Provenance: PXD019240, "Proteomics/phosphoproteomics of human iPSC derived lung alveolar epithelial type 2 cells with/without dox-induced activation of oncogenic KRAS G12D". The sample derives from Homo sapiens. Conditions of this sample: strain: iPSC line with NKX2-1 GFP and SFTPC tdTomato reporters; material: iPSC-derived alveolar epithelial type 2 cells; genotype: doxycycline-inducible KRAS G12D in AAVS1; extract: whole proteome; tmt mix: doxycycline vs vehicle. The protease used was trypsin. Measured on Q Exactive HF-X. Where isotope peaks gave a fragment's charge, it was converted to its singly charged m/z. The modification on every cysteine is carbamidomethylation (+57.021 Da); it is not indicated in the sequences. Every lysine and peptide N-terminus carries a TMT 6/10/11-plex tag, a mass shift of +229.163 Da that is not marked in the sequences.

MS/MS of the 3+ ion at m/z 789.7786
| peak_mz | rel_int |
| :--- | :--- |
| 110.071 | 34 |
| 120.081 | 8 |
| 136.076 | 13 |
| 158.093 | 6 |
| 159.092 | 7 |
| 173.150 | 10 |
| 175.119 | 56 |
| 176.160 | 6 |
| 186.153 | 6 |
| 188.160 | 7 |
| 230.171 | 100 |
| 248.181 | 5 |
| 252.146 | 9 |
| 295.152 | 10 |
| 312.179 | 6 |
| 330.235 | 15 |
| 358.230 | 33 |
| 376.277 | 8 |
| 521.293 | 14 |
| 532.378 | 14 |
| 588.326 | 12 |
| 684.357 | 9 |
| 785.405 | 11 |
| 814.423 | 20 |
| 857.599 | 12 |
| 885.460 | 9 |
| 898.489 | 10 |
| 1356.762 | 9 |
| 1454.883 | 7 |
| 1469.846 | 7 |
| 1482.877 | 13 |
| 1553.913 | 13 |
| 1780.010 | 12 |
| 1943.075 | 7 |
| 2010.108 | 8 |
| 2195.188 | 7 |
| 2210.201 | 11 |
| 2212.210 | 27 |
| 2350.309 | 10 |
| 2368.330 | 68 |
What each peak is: {"175.119": "y1 +R", "312.179": "y2 +H", "588.326": "y4 +YL", "814.423": "y6 +PE", "885.460": "y7 +A", "1356.762": "y9 +NK", "1469.846": "y10 +L", "2010.108": "y14", "358.230": "b1 +Q", "521.293": "b2 +Y", "684.357": "b3 +Y", "785.405": "b4 +T", "898.489": "b5 +L", "1482.877": "b8 +LNK", "1553.913": "b9 +A", "1780.010": "b11 +PE", "1943.075": "b12 +Y", "158.093": "y1-NH3", "295.152": "y2-NH3", "330.235": "a1", "1454.883": "a8", "110.071": "imm. H", "136.076": "imm. Y", "230.171": "intact tag"}
Sequence: QYYTLLNKAPEYLHR (prob. 99%)
Modified residues: only the fixed ones; Formula: C105[13C]8H173N25[15N]2O28; Bond coverage: 12 of 14; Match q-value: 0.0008; Species: Homo sapiens; Precursor neutral mass: 2366.314 Da; Residues whose order the peaks leave open: N7-K8, P10-E11